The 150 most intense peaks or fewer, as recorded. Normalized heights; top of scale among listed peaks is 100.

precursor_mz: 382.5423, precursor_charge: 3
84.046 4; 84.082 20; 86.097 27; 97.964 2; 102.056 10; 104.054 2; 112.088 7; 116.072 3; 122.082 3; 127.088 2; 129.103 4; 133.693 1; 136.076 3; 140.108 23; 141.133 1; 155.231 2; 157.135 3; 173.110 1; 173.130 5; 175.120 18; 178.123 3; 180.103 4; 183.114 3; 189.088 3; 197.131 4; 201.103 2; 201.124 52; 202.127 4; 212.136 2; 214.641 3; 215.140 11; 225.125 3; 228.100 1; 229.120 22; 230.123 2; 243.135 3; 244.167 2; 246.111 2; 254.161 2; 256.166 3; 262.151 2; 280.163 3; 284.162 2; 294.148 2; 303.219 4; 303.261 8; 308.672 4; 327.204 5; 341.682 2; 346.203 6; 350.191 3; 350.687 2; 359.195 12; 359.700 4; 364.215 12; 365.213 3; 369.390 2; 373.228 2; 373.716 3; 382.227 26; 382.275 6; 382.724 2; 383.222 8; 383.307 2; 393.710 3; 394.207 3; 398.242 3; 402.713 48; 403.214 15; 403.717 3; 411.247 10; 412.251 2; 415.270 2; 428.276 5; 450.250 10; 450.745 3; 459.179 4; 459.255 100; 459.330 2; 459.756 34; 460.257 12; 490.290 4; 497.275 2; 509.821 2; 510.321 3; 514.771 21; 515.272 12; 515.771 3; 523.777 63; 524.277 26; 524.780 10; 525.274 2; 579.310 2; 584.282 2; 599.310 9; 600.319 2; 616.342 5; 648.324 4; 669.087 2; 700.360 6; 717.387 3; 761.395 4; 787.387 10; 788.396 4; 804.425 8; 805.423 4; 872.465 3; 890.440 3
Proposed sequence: VELSTGMPRR
Probability correct: 99%
Modified residues: none | Formula: C47H84N16O15S | Theoretical neutral mass: 1144.6023 Da | Share of listed intensity explained: 73% | Protein: Serine/arginine-rich splicing factor 7 (SRSF7, Q16629) | Protein's organism: Homo sapiens | Precursor neutral mass: 1144.605 Da | Order not fixed by the main ion series: P8-R9
Fragment assignments:
175.120 y1
428.276 y3
214.641 y3²⁺
280.163 y4²⁺
616.342 y5
308.672 y5²⁺
717.387 y6
359.195 y6²⁺
804.425 y7
402.713 y7²⁺
459.255 y8²⁺
523.777 y9²⁺
229.120 b2
411.247 y3-NH3
599.310 y5-NH3
700.360 y6-NH3
350.191 y6-H2O²⁺
350.687 y6-NH3²⁺
787.387 y7-NH3
393.710 y7-H2O²⁺
450.250 y8-H2O²⁺
450.745 y8-NH3²⁺
514.771 y9-H2O²⁺
201.124 a2
189.088 internal ST
215.140 internal EL-CO
225.125 internal EL-H2O
228.100 internal STG-H2O
243.135 internal EL
246.111 internal STG
254.161 internal PR
84.046 Imm-E-H2O
86.097 Imm-L/I
102.056 Imm-E
104.054 Imm-M
112.088 Imm-R-NH3
202.127 a2 isotope
230.123 b2 isotope
359.700 y6²⁺ isotope
403.214 y7²⁺ isotope
403.717 y7²⁺ 2nd isotope
412.251 y3-NH3 isotope
459.756 y8²⁺ isotope
460.257 y8²⁺ 2nd isotope
515.272 y9-H2O²⁺ isotope
515.771 y9-H2O²⁺ 2nd isotope
524.277 y9²⁺ isotope
524.780 y9²⁺ 2nd isotope
600.319 y5-NH3 isotope
788.396 y7-NH3 isotope
805.423 y7 isotope

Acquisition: Material from Homo sapiens was analysed. Conditions of this sample: strain: U2OS; material: cells (histone gel bands from total extract). Peptides were generated by digestion with trypsin. The measurements used Q Exactive HF as the mass spectrometer and HCD for fragmentation.